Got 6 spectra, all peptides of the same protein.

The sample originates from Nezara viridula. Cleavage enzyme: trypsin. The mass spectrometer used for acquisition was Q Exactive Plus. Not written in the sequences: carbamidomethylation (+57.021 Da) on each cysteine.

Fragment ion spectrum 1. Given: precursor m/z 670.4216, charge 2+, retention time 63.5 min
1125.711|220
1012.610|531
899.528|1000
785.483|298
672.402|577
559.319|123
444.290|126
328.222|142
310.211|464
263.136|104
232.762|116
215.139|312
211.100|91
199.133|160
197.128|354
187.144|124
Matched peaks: 444.29 = y4 | 559.32 = y5 | 672.40 = y6 | 785.48 = y7 | 899.53 = y8 | 1012.61 = y9 | 215.14 = b2 | 328.22 = b3 | 197.13 = b2-H2O | 310.21 = b3-H2O | 187.14 = a2
Candidate sequences:
- ITLLNILDVGLR (99%)

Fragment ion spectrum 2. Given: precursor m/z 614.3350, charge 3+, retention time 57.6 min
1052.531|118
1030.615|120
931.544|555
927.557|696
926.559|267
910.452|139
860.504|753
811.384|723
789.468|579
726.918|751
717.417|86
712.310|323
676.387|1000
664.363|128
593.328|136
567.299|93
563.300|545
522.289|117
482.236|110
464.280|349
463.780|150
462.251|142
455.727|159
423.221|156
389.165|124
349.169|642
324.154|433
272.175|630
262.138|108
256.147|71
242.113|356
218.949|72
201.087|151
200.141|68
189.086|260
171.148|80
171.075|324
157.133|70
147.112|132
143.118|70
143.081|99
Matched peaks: 147.11 = y1 | 262.14 = y2 | 349.17 = y3 | 462.25 = y4 | 563.30 = y5 | 676.39 = y6 | 789.47 = y7 | 860.50 = y8 | 931.54 = y9 | 1030.62 = y10 | 726.92 = y14^2 | 189.09 = b2 | 389.17 = b4 | 712.31 = b7 | 811.38 = b8 | 910.45 = b9 | 1052.53 = b11 | 171.08 = b2-H2O | 242.11 = b3-H2O | 143.08 = int AA | 201.09 = int AE | 324.15 = int EPP | 423.22 = int PPEV | 522.29 = int PPEVV | 593.33 = int PPEVVA
Candidate sequences:
- STAEPPEVVAAILTISDK (99%)

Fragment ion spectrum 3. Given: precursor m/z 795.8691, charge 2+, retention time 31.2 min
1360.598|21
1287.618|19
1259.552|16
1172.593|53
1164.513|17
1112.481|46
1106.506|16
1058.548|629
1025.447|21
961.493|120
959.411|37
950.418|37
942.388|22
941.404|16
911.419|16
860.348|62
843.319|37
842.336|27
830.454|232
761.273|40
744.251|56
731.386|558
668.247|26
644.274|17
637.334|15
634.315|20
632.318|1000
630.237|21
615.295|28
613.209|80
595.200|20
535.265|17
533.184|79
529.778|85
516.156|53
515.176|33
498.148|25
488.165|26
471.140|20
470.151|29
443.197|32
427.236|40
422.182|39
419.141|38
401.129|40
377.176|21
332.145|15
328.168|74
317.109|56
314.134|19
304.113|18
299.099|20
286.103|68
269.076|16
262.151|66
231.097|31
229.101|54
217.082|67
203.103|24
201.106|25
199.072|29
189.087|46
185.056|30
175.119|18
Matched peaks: 175.12 = y1 | 262.15 = y2 | 422.18 = y3 | 535.27 = y4 | 632.32 = y5 | 731.39 = y6 | 830.45 = y7 | 961.49 = y8 | 1058.55 = y9 | 529.78 = y9^2 | 1172.59 = y10 | 1287.62 = y11 | 217.08 = b2 | 304.11 = b3 | 419.14 = b4 | 533.18 = b5 | 630.24 = b6 | 761.27 = b7 | 860.35 = b8 | 959.41 = b9 | 615.30 = y5-NH3 | 199.07 = b2-H2O | 286.10 = b3-H2O | 401.13 = b4-H2O | 515.18 = b5-H2O | 516.16 = b5-NH3 | 613.21 = b6-NH3 | 744.25 = b7-NH3 | 842.34 = b8-H2O | 843.32 = b8-NH3 | 941.40 = b9-H2O | 942.39 = b9-NH3 | 189.09 = a2 | 201.11 = int PM-CO | 229.10 = int PM | 299.10 = int SDN-H2O | 317.11 = int SDN | 328.17 = int PMV | 427.24 = int PMVV
Candidate sequences:
- DTSDNPMVVPICSR (99%)

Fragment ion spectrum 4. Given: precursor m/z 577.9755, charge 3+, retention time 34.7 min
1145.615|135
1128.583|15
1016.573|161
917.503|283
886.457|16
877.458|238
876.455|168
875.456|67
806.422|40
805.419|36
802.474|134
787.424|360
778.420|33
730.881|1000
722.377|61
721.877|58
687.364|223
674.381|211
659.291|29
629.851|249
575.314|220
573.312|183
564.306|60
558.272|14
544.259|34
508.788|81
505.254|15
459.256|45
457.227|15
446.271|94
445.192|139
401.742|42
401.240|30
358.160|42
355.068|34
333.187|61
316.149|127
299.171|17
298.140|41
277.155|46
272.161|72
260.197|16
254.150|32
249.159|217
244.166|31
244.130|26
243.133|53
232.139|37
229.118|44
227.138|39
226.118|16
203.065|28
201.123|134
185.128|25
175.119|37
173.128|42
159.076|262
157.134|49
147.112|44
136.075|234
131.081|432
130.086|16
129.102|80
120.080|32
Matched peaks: 175.12 = y1 | 232.14 = y2 | 333.19 = y3 | 446.27 = y4 | 575.31 = y5 | 674.38 = y6 | 802.47 = y7 | 401.74 = y7^2 | 917.50 = y8 | 459.26 = y8^2 | 1016.57 = y9 | 508.79 = y9^2 | 1145.62 = y10 | 573.31 = y10^2 | 629.85 = y11^2 | 687.36 = y12^2 | 730.88 = y13^2 | 787.42 = y14^2 | 159.08 = b2 | 272.16 = b3 | 1128.58 = y10-NH3 | 564.31 = y10-H2O^2 | 721.88 = y13-H2O^2 | 778.42 = y14-H2O^2 | 254.15 = b3-H2O | 131.08 = a2 | 244.17 = a3 | 157.13 = int AI-CO | 173.13 = int IS-CO | 185.13 = int AI | 201.12 = int IS | 203.07 = int SD | 229.12 = int DI | 243.13 = int IE | 244.13 = int DK | 298.14 = int ISD-H2O | 316.15 = int ISD | 358.16 = int DIE | 445.19 = int SDIE | 457.23 = int DIEV | 722.38 = y13-H2O^2 isotope
Candidate sequences:
- SAISDIEVDKVELTGR (99%)

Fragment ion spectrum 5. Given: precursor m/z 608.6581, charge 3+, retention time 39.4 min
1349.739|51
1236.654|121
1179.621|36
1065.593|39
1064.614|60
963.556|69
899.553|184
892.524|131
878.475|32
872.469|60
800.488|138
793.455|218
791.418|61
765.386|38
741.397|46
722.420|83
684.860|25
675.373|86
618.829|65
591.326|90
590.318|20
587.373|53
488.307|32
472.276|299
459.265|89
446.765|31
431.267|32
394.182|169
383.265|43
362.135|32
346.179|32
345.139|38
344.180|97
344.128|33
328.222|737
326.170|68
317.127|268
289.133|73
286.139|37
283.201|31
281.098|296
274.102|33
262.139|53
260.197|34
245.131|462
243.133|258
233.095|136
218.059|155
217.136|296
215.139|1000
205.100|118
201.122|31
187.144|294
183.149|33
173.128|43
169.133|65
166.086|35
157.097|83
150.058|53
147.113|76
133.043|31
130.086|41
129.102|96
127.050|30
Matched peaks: 147.11 = y1 | 262.14 = y2 | 472.28 = y4 | 722.42 = y6 | 793.46 = y7 | 892.52 = y8 | 446.77 = y8^2 | 963.56 = y9 | 1064.61 = y10 | 590.32 = y11^2 | 1236.65 = y12 | 618.83 = y12^2 | 1349.74 = y13 | 675.37 = y13^2 | 791.42 = y15^2 | 243.13 = b2 | 344.18 = b3 | 129.10 = y1-H2O | 130.09 = y1-NH3 | 591.33 = y5-H2O | 326.17 = b3-H2O | 215.14 = a2 | 274.10 = int GDT | 286.14 = int LGD | 344.13 = int ETM-H2O | 345.14 = int GDTA | 346.18 = int TML | 362.14 = int ETM
Candidate sequences:
- IETMLGDTAVAIHPLDK (99%)

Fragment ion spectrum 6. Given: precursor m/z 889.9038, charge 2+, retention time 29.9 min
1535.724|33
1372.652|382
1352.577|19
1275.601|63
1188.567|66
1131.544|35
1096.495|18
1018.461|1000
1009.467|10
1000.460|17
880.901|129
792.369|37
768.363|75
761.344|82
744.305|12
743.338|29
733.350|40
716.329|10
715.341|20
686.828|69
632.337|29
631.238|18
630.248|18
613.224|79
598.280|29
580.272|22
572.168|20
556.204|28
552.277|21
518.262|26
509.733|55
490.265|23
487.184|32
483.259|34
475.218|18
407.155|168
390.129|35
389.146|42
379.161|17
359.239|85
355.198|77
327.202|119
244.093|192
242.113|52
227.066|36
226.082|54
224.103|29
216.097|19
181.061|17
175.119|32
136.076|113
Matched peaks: 175.12 = y1 | 359.24 = y3 | 632.34 = y6 | 792.37 = y7 | 1018.46 = y9 | 509.73 = y9^2 | 1131.54 = y10 | 1188.57 = y11 | 1275.60 = y12 | 1372.65 = y13 | 686.83 = y13^2 | 1535.72 = y14 | 768.36 = y14^2 | 244.09 = b2 | 407.16 = b3 | 761.34 = b7 | 1000.46 = y9-H2O | 226.08 = b2-H2O | 227.07 = b2-NH3 | 389.15 = b3-H2O | 390.13 = b3-NH3 | 487.18 = b4-NH3 | 630.25 = b6-H2O | 631.24 = b6-NH3 | 743.34 = b7-H2O | 216.10 = a2 | 379.16 = a3 | 733.35 = a7 | 880.90 = parent-H2O^2 | 224.10 = int PSG-H2O | 242.11 = int PSG | 355.20 = int PSGI | 136.08 = imm. Y
Candidate sequences:
- QDYPSGIPECGTDALR (99%)

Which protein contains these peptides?
Valine--tRNA ligase (NEZAVI_LOCUS2904, A0A9P0H341).

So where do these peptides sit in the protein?
SAISDIEVDKVELTGR (267-282), IETMLGDTAVAIHPLDK (320-336), DTSDNPMVVPICSR (434-447), QDYPSGIPECGTDALR (688-703), ITLLNILDVGLR (909-920), STAEPPEVVAAILTISDK (1025-1042).

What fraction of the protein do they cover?
The peptides include 93 of the 1125 residues of the protein (8%).